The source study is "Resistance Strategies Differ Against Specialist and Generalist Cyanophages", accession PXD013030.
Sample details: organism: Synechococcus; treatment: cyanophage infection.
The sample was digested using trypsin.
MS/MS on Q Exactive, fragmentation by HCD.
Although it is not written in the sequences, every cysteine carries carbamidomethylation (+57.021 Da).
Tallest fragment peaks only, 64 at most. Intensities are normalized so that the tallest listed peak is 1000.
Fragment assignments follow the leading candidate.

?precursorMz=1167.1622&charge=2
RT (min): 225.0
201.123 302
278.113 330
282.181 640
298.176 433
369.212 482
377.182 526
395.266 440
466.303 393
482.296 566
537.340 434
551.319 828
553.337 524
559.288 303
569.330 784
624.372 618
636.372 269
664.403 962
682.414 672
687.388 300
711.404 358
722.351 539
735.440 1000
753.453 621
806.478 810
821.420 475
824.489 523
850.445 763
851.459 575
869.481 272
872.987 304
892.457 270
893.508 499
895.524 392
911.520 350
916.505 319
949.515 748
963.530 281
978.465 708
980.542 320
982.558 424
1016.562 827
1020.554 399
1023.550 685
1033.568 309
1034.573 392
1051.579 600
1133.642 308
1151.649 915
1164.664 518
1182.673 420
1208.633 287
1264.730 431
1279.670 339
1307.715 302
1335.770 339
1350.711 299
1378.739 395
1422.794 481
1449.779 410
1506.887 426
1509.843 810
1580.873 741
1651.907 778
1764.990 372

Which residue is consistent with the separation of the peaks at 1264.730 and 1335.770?
With a residue mass of 71.037, alanine (A) matches the gap of 71.040.

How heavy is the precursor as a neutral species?
It is 2332.310 Da, since (m/z − 1.00728) × 2 gives that value.

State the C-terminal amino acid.
That is leucine or isoleucine (L/I).

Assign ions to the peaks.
{"b2": 201.123, "int NY": 278.113, "int PLA": 282.181, "int SPL": 298.176, "int SPLA": 369.212, "int NYV": 377.182, "int PLAL": 395.266, "int PLALA": 466.303, "int PLALAA": 537.340, "b6-H2O": 551.319, "int PVTFN": 559.288, "b6": 569.330, "b7-H2O": 664.403, "b7": 682.414, "int PVTFNY": 722.351, "b8-H2O": 735.440, "b8": 753.453, "b9-H2O": 806.478, "b9": 824.489, "b10-H2O": 893.508, "b10": 911.520, "b11-H2O": 980.542, "b20++": 1016.562, "y9": 1023.550, "b12-H2O": 1051.579, "y10-H2O": 1133.642, "y10": 1151.649, "b13-H2O": 1164.664, "b13": 1182.673, "y11": 1264.730, "y12": 1335.770, "y13": 1422.794, "b16": 1506.887, "y14": 1509.843, "y15": 1580.873, "y16": 1651.907, "y17": 1764.990}

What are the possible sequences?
{"TVSPLALAASSAIKPVTFNYVAL": "almost certain"}

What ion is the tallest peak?
You are looking at b8-H2O at m/z 735.440, which corresponds to the first 8 residues (TVSPLALA), charge 1+ after loss of water.

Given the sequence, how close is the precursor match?
The expected m/z is 1167.1594, making the error +2.4 ppm.

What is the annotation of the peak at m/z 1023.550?
m/z 1023.550, ion y9, the last 9 residues (PVTFNYVAL), charge 1+.

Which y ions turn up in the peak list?
y9, y10, y11, y12, y13, y14, y15, y16 and y17.